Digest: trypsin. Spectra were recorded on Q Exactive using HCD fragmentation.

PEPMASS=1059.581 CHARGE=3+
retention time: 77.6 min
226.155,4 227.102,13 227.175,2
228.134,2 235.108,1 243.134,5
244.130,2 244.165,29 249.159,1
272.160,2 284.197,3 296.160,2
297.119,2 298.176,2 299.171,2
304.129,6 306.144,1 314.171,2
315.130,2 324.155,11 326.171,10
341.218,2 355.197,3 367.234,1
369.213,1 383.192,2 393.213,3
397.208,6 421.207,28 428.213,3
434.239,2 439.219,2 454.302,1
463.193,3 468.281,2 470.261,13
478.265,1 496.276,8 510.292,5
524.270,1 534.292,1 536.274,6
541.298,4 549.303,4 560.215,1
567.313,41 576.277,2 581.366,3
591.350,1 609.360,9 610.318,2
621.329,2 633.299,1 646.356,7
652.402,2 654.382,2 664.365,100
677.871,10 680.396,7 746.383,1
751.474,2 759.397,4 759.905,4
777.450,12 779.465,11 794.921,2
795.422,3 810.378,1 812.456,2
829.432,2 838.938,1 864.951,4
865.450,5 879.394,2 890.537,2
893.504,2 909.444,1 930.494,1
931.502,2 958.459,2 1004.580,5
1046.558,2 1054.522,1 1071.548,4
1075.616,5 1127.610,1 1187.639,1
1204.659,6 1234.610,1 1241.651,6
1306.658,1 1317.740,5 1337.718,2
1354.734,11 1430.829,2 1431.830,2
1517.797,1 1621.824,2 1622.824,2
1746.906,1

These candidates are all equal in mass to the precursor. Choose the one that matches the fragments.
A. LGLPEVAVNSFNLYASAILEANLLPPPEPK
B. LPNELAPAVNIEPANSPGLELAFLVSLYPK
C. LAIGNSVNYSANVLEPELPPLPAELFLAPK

Answer A: LGLPEVAVNSFNLYASAILEANLLPPPEPK. Matched b and y ions stand at 22 for A, 2 for B and 3 for C.

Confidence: 99%
Peak labels:
y2-H2O: 226.16
int(PE): 227.10
int(IL): 227.18
int(NL): 228.13
int(SF): 235.11
int(LE): 243.13
y2: 244.17
int(SAI): 272.16
b3: 284.20
int(LEA-H2O): 296.16
int(EAN-H2O): 297.12
int(ANL): 299.17
int(PPE-H2O): 306.14
int(LEA): 314.17
int(EAN): 315.13
int(PPE): 324.16
int(PEV): 326.17
int(NLL): 341.22
y3-H2O: 355.20
int(GLPE): 397.21
int(PPPE): 421.21
int(LEAN): 428.21
int(NSFN): 463.19
y4: 470.26
int(PEVAV): 496.28
b5: 510.29
y5-H2O: 549.30
y5: 567.31
a6: 581.37
b6-H2O: 591.35
b6: 609.36
int(PEVAVN): 610.32
y6-H2O: 646.36
a7: 652.40
y6: 664.37
b7: 680.40
a8: 751.47
y7: 777.45
b8: 779.47
y8: 890.54
b9: 893.50
y9: 1004.58
y10: 1075.62
b11: 1127.61
y11-NH3: 1187.64
y11: 1204.66
b12: 1241.65
y12: 1317.74
b13-NH3: 1337.72
b13: 1354.73
y13: 1430.83
y13 M+1: 1431.83
b14: 1517.80
b17: 1746.91